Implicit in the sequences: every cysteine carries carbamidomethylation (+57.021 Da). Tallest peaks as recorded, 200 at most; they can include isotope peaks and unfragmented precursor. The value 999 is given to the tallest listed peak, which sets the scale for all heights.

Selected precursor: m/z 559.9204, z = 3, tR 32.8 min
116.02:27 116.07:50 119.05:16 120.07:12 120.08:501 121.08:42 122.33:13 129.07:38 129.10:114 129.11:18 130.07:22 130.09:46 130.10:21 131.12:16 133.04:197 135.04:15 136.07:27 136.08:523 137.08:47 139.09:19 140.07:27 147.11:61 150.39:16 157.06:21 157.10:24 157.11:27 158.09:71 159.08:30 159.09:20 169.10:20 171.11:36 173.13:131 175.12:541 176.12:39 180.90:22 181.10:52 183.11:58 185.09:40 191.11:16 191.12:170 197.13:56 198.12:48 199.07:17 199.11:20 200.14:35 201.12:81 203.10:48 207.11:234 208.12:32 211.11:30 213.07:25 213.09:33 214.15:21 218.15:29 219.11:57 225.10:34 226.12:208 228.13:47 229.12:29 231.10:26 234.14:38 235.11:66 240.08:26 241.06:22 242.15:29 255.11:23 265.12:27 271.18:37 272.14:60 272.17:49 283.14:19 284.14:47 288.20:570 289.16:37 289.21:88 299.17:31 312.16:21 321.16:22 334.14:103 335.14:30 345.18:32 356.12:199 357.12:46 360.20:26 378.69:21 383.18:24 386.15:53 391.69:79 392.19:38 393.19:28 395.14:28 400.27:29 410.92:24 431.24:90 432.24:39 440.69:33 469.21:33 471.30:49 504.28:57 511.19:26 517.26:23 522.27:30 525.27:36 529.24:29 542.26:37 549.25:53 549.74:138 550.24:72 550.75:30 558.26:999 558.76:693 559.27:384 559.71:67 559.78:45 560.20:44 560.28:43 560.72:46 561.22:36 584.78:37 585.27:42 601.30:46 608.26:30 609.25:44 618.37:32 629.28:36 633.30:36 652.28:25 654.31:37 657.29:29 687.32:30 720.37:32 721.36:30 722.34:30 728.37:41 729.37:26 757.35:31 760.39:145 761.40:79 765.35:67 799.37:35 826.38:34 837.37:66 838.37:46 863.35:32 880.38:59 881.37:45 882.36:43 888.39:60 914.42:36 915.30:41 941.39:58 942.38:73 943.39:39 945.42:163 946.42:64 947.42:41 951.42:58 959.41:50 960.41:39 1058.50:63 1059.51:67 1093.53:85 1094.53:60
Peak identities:
175.12,y1
288.20,y2
504.28,y4
728.37,y6
888.39,y7
945.42,y8
1058.50,y9
235.11,b2
395.14,b3
157.11,y1-H2O
158.09,y1-NH3
271.18,y2-NH3
312.16,y5-H2O++
584.78,y10-H2O++
585.27,y10-NH3++
633.30,y11-H2O++
207.11,a2
299.17,int. QIG
386.15,int. CPQ
133.04,imm. C(cam)
136.08,imm. Y
137.08,imm. Y iso1
176.12,y1 iso1
208.12,a2 iso1
289.21,y2 iso1
729.37,y6 iso1
946.42,y8 iso1
1059.51,y9 iso1
Call: AYCPQIGCSHTDIR
Confidence in the match: 99%
Molecular formula: C69H108N22O23S2
Precursor mass error: -0.3 ppm
Explained intensity: 28%
Cleavages seen: 9 of 13
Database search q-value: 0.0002
Protein match: E3 SUMO-protein ligase NSE2 (NSMCE2, Q96MF7)
Position in protein: 208-221
Species: Homo sapiens
Observed mass: 1676.739 Da
Order taken from the database: A1-Y2, P4-Q5, S9-H10, T11-D12

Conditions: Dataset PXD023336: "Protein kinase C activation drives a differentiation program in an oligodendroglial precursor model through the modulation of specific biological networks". The sample analysed here came from Homo sapiens. Conditions of this sample: strain: MO3.13 oligodendroglial cell line; material: cells; treatment: untreated control; medium: DMEM high glucose with 10% FBS. Proteins were subjected to digestion with trypsin. Fragmentation by HCD; spectra measured on Q Exactive.